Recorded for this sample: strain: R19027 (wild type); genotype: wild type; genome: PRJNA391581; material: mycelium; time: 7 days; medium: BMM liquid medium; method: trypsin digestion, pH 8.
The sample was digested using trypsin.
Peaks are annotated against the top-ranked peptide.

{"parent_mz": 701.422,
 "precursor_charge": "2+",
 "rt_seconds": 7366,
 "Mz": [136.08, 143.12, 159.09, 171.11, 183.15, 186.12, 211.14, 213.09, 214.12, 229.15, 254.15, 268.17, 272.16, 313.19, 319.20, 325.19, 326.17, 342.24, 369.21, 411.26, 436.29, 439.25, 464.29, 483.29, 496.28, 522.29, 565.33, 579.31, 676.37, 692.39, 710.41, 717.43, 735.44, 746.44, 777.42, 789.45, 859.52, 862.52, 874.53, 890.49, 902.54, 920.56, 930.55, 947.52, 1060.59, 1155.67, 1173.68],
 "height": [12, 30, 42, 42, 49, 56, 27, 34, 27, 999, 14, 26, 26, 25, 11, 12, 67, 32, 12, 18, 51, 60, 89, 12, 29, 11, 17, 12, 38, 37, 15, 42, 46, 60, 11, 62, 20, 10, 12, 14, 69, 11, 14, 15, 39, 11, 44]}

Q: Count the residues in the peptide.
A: It contains 14 residues.

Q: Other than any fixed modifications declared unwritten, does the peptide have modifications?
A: No, there is none to report.

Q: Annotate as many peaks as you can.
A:
y2 229.15
y3 342.24
b2 171.11
b3 272.16
b4 369.21
b8 735.44
b10 947.52
b11 1060.59
b12 1173.68
y2-H2O 211.14
y9-H2O 902.54
b3-H2O 254.15
b5-H2O 464.29
b8-H2O 717.43
b12-H2O 1155.67
a2 143.12
internal PD 213.09
internal PLG 268.17
internal PDI 326.17
internal PDIL 439.25
internal PVPDI 522.29

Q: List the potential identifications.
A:
* GITPLGPVPDILPL: 99%

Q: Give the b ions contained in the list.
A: b2, b3, b4, b8, b10, b11 and b12.